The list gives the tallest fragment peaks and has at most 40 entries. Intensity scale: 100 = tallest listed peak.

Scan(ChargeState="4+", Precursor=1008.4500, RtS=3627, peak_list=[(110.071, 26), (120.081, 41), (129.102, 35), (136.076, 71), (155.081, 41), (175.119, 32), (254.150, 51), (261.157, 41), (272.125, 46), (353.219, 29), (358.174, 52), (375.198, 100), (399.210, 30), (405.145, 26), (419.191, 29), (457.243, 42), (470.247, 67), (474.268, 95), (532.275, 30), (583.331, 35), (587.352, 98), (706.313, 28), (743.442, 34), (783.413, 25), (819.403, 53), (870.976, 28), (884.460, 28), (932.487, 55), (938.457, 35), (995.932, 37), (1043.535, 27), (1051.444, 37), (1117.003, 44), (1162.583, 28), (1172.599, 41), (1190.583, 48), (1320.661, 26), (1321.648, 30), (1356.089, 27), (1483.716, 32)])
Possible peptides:
1. DRAEAYLIEEMYDEAIQDYETAQEHNENDQQIR at M+1 (prob. 0.45)
Marked peaks: {"y1": 175.119, "b5²⁺": 272.125, "b6": 706.313, "b7": 819.403, "b8": 932.487, "b10": 1190.583, "b9-H2O": 1043.535, "a10": 1162.583, "immonium H": 110.071, "immonium Y": 136.076}

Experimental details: Taxon: Homo sapiens. Cleaved with trypsin. Spectra were acquired by HCD fragmentation.